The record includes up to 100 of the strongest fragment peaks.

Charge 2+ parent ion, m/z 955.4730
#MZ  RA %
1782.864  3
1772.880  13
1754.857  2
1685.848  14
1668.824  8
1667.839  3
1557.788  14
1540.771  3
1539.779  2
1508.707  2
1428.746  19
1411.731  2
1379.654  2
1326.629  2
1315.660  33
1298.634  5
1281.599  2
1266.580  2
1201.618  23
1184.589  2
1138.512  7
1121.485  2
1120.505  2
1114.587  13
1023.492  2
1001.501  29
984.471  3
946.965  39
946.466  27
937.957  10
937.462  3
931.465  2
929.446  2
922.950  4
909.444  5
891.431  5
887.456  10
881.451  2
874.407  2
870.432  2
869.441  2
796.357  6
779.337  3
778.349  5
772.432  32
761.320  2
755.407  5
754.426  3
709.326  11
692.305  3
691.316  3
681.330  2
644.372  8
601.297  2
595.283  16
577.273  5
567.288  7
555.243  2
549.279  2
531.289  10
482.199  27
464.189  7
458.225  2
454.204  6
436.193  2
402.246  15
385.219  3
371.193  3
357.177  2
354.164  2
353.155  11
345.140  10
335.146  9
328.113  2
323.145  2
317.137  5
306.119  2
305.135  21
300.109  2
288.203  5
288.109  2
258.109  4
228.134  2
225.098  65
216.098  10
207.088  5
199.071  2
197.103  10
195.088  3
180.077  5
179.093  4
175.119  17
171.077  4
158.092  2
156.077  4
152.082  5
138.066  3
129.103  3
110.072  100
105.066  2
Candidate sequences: {"HSQELNSINDQLENLR": "99%"}
PTMs: none
Monoisotopic mass: 1908.9290 Da
Error: +1.3 ppm
Share of listed intensity explained: 87%
Backbone bonds with an ion: 15 of 15
Labelled peaks:
- 110.072: H immonium
- 158.092: y1-NH3+
- 175.119: y1+
- 197.103: a2+
- 207.088: b2-H2O+
- 216.098: internal-SQ
- 225.098: b2+
- 228.134: internal-LN
- 258.109: internal-QE
- 288.203: y2+
- 335.146: b3-H2O+
- 345.140: internal-SQE
- 353.155: b3+
- 357.177: internal-ELN
- 371.193: internal-QEL
- 385.219: y3-NH3+
- 402.246: y3+
- 454.204: a4+
- 458.225: internal-SQEL
- 464.189: b4-H2O+
- 482.199: b4+
- 531.289: y4+
- 549.279: y9-NH3++
- 567.288: a5+
- 577.273: b5-H2O+
- 595.283: b5+
- 644.372: y5+
- 681.330: b12-H2O++
- 691.316: b6-H2O+
- 692.305: b6-NH3+
- 709.326: b6+
- 754.426: y6-H2O+
- 755.407: y6-NH3+
- 772.432: y6+
- 778.349: b7-H2O+
- 779.337: b7-NH3+
- 796.357: b7+
- 869.441: y7-H2O+
- 870.432: y7-NH3+
- 881.451: a8+
- 887.456: y7+
- 891.431: b8-H2O+
- 909.444: b8+
- 946.466: p-H2O++
- 946.965: p-NH3++
- 984.471: y8-NH3+
- 1001.501: y8+
- 1023.492: b9+
- 1114.587: y9+
- 1120.505: b10-H2O+
- 1121.485: b10-NH3+
- 1138.512: b10+
- 1184.589: y10-NH3+
- 1201.618: y10+
- 1266.580: b11+
- 1298.634: y11-NH3+
- 1315.660: y11+
- 1379.654: b12+
- 1428.746: y12+
- 1508.707: b13+
- 1539.779: y13-H2O+
- 1540.771: y13-NH3+
- 1557.788: y13+
- 1667.839: y14-H2O+
- 1668.824: y14-NH3+
- 1685.848: y14+
- 1754.857: y15-H2O+
- 1772.880: y15+

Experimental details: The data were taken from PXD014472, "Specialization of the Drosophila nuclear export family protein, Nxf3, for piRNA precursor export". This sample is of Drosophila melanogaster origin. The study asks how piRNA precursors from dual-strand clusters in Drosophila ovaries are exported from the nucleus, and identifies Bootlegger and Nxf3 as required factors. Nxf3 was immunoprecipitated from wild-type ovaries and its co-purifying proteins were identified by mass spectrometry. Conditions of this sample: strain: w1118; material: ovary; genotype: wild type (control); time: 3-5 days old; treatment: Nxf3 immunoprecipitation; extract: anti-Nxf3 immunoprecipitate, on-bead trypsin digest. Digestion enzyme: trypsin. The measurements used Q Exactive HF as the mass spectrometer and HCD for fragmentation.